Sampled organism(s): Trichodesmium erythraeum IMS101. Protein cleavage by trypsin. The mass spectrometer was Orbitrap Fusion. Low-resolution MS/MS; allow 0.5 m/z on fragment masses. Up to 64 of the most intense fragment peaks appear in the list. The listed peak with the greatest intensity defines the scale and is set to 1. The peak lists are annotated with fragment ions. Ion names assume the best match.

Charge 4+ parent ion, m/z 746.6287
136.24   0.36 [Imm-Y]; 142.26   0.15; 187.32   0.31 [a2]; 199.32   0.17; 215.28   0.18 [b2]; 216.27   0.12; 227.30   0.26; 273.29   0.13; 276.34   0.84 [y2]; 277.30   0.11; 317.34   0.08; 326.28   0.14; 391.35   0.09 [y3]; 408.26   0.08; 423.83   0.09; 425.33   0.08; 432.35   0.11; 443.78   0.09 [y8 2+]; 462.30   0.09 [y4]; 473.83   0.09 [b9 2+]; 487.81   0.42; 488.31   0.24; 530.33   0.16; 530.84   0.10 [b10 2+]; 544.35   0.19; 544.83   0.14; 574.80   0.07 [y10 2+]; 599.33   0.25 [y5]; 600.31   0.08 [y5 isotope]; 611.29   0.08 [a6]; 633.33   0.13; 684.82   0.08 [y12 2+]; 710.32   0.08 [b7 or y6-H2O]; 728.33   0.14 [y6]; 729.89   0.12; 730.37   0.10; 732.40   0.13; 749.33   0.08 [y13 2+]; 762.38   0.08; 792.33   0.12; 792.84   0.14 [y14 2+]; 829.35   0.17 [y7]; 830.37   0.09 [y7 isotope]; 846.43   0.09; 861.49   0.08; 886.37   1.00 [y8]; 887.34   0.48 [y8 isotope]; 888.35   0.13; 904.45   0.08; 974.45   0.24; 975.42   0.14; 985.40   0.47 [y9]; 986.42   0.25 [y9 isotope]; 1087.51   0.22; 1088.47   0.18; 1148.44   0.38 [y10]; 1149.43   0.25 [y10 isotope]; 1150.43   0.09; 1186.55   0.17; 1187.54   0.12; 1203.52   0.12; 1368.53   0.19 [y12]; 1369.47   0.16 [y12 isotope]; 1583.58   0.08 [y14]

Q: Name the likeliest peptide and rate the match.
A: LTPEVVAHVNQLVSQGYYVGTEHADTR (prob. 0.99)

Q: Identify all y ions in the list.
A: y2, y3, y4, y5, y6, y7, y8, y9, y10, y12, y13 and y14.